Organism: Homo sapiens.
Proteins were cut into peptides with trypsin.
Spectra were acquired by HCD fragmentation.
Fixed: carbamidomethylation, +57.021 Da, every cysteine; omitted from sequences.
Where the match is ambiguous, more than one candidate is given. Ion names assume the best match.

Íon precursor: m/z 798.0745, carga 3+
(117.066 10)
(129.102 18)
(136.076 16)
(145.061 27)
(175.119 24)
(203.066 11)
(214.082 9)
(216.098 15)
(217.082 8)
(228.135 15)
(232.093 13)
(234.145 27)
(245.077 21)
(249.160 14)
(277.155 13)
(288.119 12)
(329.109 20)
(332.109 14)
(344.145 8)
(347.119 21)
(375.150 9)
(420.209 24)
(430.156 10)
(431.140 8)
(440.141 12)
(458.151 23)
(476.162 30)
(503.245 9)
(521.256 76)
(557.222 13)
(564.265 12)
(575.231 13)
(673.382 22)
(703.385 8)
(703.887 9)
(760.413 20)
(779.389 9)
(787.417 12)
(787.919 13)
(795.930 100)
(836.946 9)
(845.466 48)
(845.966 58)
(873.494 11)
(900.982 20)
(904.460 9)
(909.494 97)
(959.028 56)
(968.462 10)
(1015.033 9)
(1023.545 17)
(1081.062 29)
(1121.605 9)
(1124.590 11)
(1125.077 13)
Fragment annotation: a2 (117.066); b2 (145.061); y1 (175.119); internal SD (203.066); b3-H2O (214.082); internal DE-CO (217.082); internal VQ (228.135); b3 (232.093); internal DE (245.077); b4-H2O (329.109); internal SDE (332.109); internal DEV (344.145); b4 (347.119); b5-H2O (458.151); b5 (476.162); b6-H2O (557.222); b6 (575.231); y5 (673.382); y11(2+) (703.385); y11(2+) M+1 (703.887); y6 (760.413); y13-NH3(2+) (787.417); y13-NH3(2+) M+1 (787.919); y13(2+) (795.930); y14-NH3(2+) (836.946); y14(2+) (845.466); y14(2+) M+1 (845.966); y7 (873.494); y15-NH3(2+) (900.982); y15(2+) (909.494); y16(2+) (959.028); y17-NH3(2+) (1015.033); y17(2+) (1023.545); y18(2+) (1081.062); y9 (1121.605)
First choice: SGSDEVQVGQQRTFISPIKCR
Confidence: 99%
Theoretical neutral mass: 2391.1965 Da | Precursor error: +2.2 ppm | Matched intensity: 72% | Organism: Homo sapiens | Measured neutral mass: 2391.202 Da | Residues whose order the peaks leave open: S1-G2, G9-Q10, Q11-R12, T13-F14, P17-C20